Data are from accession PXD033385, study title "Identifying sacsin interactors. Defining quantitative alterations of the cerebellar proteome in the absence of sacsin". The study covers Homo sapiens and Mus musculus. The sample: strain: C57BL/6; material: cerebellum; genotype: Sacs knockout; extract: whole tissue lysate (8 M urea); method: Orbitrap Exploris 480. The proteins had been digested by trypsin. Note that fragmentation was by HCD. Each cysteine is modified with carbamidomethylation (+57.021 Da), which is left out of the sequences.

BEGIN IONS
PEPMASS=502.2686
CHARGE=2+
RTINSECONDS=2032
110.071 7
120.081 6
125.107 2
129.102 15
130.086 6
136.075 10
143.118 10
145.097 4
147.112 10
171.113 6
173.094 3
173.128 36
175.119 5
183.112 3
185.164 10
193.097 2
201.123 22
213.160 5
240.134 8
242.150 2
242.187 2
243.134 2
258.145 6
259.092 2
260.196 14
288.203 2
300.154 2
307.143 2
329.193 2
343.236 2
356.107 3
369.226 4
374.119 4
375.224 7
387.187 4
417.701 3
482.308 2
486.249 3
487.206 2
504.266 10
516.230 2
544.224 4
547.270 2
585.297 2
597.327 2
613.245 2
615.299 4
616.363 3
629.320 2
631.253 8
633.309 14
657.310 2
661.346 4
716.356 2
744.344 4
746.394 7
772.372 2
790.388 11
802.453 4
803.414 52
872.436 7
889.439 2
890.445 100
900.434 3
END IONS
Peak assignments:
ion	m/z
y1	147.112
y2	260.196
y3	375.224
y4	504.266
y5	633.309
y6	746.394
y7	803.414
y8	890.445
b2	201.123
b3	258.145
b6	629.320
b7	744.344
y1-H2O	129.102
y1-NH3	130.086
y2-H2O	242.187
y5-H2O	615.299
y8-H2O	872.436
b2-H2O	183.112
b3-H2O	240.134
a2	173.128
internal GL-CO	143.118
internal GL	171.113
internal LE	243.134
internal EE	259.092
internal GLE	300.154
internal EED-H2O	356.107
internal EED	374.119
internal SGLE	387.187
internal LEED	487.206
Possible peptides:
  ISGLEEDLK - 0.99
Mods: none; Elemental formula: C43H74N10O17; Calculated mass: 1002.5233 Da; Protein: Rho-associated protein kinase 2 (Rock2, P70336); Precursor neutral mass: 1002.523 Da; Stretches of unproven order: none